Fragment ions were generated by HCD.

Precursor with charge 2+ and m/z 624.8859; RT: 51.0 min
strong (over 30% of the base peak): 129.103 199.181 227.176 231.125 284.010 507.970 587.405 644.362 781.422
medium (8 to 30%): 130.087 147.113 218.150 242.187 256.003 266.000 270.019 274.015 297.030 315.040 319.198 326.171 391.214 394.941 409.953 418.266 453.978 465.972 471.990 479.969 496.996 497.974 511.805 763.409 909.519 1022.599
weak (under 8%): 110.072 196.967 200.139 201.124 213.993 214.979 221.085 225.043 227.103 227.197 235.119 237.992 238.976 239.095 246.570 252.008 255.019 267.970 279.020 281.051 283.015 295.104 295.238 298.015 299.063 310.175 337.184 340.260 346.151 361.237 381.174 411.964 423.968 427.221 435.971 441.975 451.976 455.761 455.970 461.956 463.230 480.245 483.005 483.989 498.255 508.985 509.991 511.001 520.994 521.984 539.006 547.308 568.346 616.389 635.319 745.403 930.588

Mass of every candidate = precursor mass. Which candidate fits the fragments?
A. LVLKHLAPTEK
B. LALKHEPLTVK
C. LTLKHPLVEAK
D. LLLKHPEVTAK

D - LLLKHPEVTAK. A count of matched b and y ions gives 2 for A, 2 for B, 3 for C and 14 for D.

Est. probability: 99%
Fragment ions:
110.072,immonium H
129.103,y1-H2O
130.087,y1-NH3
147.113,y1
199.181,a2
200.139,y2-H2O
201.124,y2-NH3
218.150,y2
227.176,b2
319.198,y3
326.171,int(PEV)
340.260,b3
391.214,y7²⁺
418.266,y4
427.221,int(PEVT)
463.230,int(HPEV)
498.255,int(PEVTA)
511.805,y9²⁺
547.308,y5
568.346,y10²⁺
587.405,b5-H2O
644.362,y6
763.409,y7-H2O
781.422,y7
909.519,y8
1022.599,y9